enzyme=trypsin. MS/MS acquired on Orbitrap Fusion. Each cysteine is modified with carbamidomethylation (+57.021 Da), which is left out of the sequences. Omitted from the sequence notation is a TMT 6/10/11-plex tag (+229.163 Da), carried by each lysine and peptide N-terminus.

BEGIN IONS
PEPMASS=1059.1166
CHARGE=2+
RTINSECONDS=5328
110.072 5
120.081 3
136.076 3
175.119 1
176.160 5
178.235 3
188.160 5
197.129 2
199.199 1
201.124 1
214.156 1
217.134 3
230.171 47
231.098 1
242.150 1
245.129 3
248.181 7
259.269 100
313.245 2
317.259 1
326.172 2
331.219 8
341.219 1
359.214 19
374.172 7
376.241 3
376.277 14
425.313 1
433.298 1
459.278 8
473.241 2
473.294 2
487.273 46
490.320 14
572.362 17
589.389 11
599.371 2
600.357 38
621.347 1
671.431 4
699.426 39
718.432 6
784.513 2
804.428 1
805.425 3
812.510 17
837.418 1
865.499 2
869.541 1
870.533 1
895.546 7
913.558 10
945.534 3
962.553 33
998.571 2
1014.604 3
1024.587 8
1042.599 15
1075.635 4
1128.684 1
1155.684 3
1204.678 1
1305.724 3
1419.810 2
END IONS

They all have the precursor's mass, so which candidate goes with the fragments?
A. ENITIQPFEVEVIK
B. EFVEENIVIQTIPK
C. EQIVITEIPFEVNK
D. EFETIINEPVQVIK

Answer C: EQIVITEIPFEVNK. Totals of matched b and y ions: 2 for A, 2 for B, 17 for C and 4 for D.

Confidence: 99%
Assigned peaks: 376.277 (y1), 490.320 (y2), 589.389 (y3), 718.432 (y4), 865.499 (y5), 962.553 (y6), 1075.635 (y7), 1204.678 (y8), 1305.724 (y9), 359.214 (b1), 487.273 (b2), 600.357 (b3), 699.426 (b4), 812.510 (b5), 913.558 (b6), 1042.599 (b7), 1155.684 (b8), 473.294 (y2-17), 945.534 (y6-17), 895.546 (b6-18), 1024.587 (b7-18), 331.219 (a1), 459.278 (a2), 572.362 (a3), 671.431 (a4), 784.513 (a5), 1014.604 (a7), 214.156 (int QI-28), 217.134 (int PF-28), 231.098 (int TE), 242.150 (int QI), 245.129 (int PF), 341.219 (int QIV), 374.172 (int PFE), 473.241 (int PFEV), 120.081 (F immonium), 230.171 (whole tag)